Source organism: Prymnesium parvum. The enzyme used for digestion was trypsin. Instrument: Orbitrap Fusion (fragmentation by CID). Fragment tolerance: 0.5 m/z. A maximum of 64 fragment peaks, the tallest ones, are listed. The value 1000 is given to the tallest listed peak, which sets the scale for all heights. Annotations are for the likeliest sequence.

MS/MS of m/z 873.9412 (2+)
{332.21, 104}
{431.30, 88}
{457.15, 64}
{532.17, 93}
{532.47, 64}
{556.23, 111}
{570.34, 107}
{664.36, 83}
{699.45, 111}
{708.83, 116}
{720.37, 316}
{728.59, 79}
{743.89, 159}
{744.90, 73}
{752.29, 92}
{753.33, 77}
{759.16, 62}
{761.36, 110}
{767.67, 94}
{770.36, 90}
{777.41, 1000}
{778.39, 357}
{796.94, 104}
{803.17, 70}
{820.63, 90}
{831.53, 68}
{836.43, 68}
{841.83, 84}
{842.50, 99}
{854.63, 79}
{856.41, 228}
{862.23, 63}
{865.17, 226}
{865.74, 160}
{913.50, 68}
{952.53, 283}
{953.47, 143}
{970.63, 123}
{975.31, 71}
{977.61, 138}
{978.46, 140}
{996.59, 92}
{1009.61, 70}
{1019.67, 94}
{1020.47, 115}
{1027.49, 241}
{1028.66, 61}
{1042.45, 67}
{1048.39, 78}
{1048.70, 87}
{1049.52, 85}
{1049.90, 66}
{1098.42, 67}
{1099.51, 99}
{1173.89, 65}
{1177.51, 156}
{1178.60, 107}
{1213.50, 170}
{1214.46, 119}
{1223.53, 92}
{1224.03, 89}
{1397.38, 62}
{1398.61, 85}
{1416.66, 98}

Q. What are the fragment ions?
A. y8 at 777.41; y8 M+1 at 778.39; y7 at 720.37; b9-H2O at 952.53; b10 at 1027.49; precursor-H2O^2 at 865.17; y12 at 1177.51; y10 at 977.61; b9 at 970.63; b6 at 699.45; b5 at 570.34; y12 M+1 at 1178.60; y3 at 332.21; y5 at 532.17; b7-H2O at 752.29; b7 at 770.36; y4 at 431.30; y11 at 1048.70; b14-NH3 at 1398.61; b10-H2O at 1009.61; b10 M+1 at 1028.66

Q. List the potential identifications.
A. VINGWEATVGGMTVGQK [secure]

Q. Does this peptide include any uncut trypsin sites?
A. No missed cleavages.